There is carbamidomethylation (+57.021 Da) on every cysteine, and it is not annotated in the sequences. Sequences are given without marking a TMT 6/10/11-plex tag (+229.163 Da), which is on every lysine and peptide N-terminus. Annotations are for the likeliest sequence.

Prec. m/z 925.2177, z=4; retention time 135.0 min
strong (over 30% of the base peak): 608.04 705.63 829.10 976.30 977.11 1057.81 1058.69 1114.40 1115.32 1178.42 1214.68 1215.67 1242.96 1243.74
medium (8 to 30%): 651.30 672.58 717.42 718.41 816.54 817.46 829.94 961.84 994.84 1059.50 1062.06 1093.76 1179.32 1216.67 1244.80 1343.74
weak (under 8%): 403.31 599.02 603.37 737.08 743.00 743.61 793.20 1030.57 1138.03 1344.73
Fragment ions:
- y3, 403.31
- y5, 603.37
- y6, 717.42
- y7, 816.54
- y9, 1030.57
- y11, 1214.68
- y11++, 608.04
- y12, 1343.74
- y12++, 672.58
- y14++, 793.20
- b15++, 976.30
- b16++, 1057.81
- b17++, 1114.40
- b18++, 1178.42
- b19++, 1242.96
- y6 M+1, 718.41
- y7 M+1, 817.46
- y11 M+1, 1215.67
Peptide: NMVVNQAQSCPEHIIYIQEPSDVVNSLDLR
Chance of being right: 90%
Elemental formula: C156[13C]4H258N43[15N]O52S2
Monoisotopic mass: 3696.8443 Da
Mass error: -0.7 ppm
Bond coverage: 10 of 29
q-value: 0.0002
From protein: Integrin alpha-2 (ITGA2, P17301)
Position in protein: 728-757
Measured neutral mass: 3696.842 Da
Order not shown by the fragments: N1-I15, P20-S21, D22-V23, S26-L27, D28-R30

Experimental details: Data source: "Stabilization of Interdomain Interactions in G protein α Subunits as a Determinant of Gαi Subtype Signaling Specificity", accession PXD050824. The sample is from Homo sapiens. Protein cleavage by trypsin. The spectra come from Orbitrap Fusion, and fragmentation was by CID. Fragment masses are of low resolution, good to about 0.5 m/z.